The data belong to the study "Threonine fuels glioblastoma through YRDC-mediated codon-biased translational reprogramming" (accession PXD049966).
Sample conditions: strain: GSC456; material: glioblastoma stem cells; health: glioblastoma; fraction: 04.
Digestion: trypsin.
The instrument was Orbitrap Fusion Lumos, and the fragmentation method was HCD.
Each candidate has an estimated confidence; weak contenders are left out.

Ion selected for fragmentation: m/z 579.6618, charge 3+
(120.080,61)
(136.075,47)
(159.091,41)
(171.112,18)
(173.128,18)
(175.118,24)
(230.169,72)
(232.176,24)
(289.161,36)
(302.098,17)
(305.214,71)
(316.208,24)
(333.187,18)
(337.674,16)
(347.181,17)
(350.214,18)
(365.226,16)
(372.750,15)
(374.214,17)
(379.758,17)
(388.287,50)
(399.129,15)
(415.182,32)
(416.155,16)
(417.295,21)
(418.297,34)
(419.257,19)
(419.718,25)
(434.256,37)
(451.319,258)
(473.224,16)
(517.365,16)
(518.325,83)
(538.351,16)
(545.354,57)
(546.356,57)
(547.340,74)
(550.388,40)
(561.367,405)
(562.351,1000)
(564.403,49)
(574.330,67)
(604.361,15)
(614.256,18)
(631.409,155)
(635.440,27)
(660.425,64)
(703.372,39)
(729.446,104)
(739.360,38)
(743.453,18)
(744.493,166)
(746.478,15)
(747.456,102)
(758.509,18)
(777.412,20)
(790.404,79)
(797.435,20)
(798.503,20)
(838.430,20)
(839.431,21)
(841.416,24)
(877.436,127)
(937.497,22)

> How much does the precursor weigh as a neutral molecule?
Using (m/z − 1.00728) × 3, the mass is 1735.964 Da.

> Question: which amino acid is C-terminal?
Arginine (R)

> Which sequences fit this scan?
[+304.2071]-ELLSISSESLQAR (confidence 99%)

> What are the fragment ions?
y_1 = 175.118; intact tag = 305.214; y_3 = 374.214; b_1 = 434.256; b_2 = 547.340; y_5 = 574.330; b_3 = 660.425; y_6 = 703.372; b_4-H2O = 729.446; b_4 = 747.456; y_7 = 790.404; y_8 = 877.436

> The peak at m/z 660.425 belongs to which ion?
That peak, m/z 660.425, is b_3: the first 3 residues (ELL), charge 1+.

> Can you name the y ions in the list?
y1, y3, y5, y6, y7 and y8.

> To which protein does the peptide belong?
Suppressor of IKBKE 1 (SIKE1, Q9BRV8), residues 182 to 194.

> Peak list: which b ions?
b1, b2, b3 and b4.